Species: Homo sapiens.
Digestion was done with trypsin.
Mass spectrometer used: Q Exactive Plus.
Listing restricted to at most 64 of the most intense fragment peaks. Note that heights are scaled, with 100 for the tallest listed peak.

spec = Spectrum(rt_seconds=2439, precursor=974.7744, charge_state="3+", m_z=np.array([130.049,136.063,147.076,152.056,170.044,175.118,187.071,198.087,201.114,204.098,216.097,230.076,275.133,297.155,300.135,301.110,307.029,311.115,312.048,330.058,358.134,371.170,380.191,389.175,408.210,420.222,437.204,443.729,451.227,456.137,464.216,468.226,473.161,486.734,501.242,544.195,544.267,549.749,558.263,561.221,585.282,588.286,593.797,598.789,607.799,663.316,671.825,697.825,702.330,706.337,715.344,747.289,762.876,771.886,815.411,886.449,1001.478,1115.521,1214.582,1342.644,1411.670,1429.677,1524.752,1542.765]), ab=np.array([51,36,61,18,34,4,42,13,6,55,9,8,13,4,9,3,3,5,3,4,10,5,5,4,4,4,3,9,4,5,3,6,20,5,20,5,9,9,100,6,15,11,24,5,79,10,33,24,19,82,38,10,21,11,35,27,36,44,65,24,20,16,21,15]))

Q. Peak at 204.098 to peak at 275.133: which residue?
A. They sit 71.035 apart, and that matches alanine (A) (residue mass 71.037).

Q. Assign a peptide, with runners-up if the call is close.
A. LEHAHNLADNVQSISTENTTADGDNAGQ
Chance of being right: 99%
Competing matches: -

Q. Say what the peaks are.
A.
b(10)²⁺	558.263
b(13)-H2O²⁺	706.337
b(11)²⁺	607.799
b(11)	1214.582
y(1)	147.076
y(2)	204.098
y(1)-NH3	130.049
b(10)	1115.521
y(2)-NH3	187.071
b(13)²⁺	715.344
b(9)	1001.478
b(7)	815.411
b(12)²⁺	671.825
b(8)	886.449
b(12)	1342.644
b(14)-H2O	1524.752
b(14)-H2O²⁺	762.876
b(9)²⁺	501.242
b(13)-H2O	1411.670
b(6)	702.330
b(13)	1429.677
b(14)	1542.765
y(3)	275.133
internal QS-H2O	198.087
b(5)	588.286
b(14)²⁺	771.886
internal GDNA	358.134
y(8)	747.289
b(12)-NH3²⁺	663.316
b(8)²⁺	443.729
b(10)-NH3²⁺	549.749
internal QS	216.097
internal DN	230.076
y(6)	561.221
b(3)	380.191
y(6)-NH3	544.195
b(11)-H2O²⁺	598.789
b(7)²⁺	408.210
y(4)	389.175
b(4)	451.227